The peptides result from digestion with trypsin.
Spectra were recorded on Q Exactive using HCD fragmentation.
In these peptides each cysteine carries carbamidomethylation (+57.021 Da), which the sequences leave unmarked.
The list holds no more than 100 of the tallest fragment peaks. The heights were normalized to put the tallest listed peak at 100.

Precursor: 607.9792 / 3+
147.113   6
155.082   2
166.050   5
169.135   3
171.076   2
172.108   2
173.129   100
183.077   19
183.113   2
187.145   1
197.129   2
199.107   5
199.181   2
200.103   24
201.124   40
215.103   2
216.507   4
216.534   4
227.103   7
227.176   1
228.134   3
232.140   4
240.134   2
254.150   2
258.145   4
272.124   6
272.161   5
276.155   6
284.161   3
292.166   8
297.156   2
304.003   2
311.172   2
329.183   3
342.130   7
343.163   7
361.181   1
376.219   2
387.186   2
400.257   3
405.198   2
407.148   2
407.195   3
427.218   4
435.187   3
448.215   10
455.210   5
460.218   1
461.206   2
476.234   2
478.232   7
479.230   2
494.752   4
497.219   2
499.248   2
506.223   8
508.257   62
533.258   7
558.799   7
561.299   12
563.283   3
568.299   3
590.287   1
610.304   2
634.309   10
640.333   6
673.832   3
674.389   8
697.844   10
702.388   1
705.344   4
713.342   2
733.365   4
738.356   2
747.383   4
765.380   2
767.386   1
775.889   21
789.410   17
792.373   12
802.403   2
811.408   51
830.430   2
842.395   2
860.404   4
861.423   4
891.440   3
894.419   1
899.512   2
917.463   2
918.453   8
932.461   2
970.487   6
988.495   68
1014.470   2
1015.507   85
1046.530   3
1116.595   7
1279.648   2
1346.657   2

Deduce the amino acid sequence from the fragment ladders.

The precursor at m/z 607.9792 with charge 3+ has a neutral mass of 1820.916 Da.

The y-ion series, read from the C-terminus, with a start of 19.018 (water plus a proton):
y1 147.113: +128.095 = K
y2 276.155: +129.042 = E
y3 405.198: +129.043 = E
y4 476.234: +71.036 = A
y5 533.258: +57.024 = G
y6 634.309: +101.051 = T
y7 705.344: +71.035 = A
y8 792.373: +87.029 = S
y9 891.440: +99.067 = V
y10 988.495: +97.055 = P
y11 1116.595: +128.100 = K
y12 1279.648: +163.053 = Y
What is left from the last y ion to MH+: 542.28 = a gap, not read here

b ladder as read from the N-terminus, with a proton (1.007) as the base:
b2 201.124: +200.117 = a mass that would fit L/I + S, or T + V
b3 272.161: +71.037 = A
b4 329.183: +57.022 = G

b 329.183 plus y 1279.648 differs from the neutral mass plus two protons by 214.10 = a mass that would fit D + V

The steps fix {200.117}AG{214.10}YKPVSATGAEEK, where a mass stands for residues that they leave open.

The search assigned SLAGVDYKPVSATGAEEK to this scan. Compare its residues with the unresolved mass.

200.117 = SL (calculated 200.116)
214.10 = VD (calculated 214.095)
The whole peptide comes to 1820.916 Da, against 1820.916 measured.

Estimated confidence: 99%
Peaks accounted for: a2 173.13, y10 988.50, y16(2+) 811.41, b2 201.12, y15(2+) 775.89, y8 792.37, y6 634.31, y13(2+) 697.84, int(YK) 292.17, y5 533.26, y11(2+) 558.80, int(AGVD) 343.16, y11 1116.60, y12(2+) 640.33, int(GVD) 272.12, y1 147.11, y2 276.16, y10-H2O 970.49, b3 272.16, y7 705.34, y2-H2O 258.15, y14(2+) 747.38, y10(2+) 494.75, y9 891.44, b4 329.18, int(PV-CO) 169.14, int(GVDY) 435.19, int(AGV) 228.13, int(PVS) 284.16, int(DYK) 407.20, y16-H2O(2+) 802.40, int(PV) 197.13, b16-NH3(2+) 765.38, b4-H2O 311.17, y3 405.20, y12 1279.65, y4 476.23, b2-H2O 183.11, int(VD) 215.10, y3-H2O 387.19, b3-H2O 254.15
Looks chimeric with: AQPEDIISEGR (2+, m/z 607.80): b2 200.10, y2 232.14, b3 297.16, y3 361.18, y4 448.22, y5 561.30, y6 674.39, y7 789.41, y8 918.45, y9 1015.51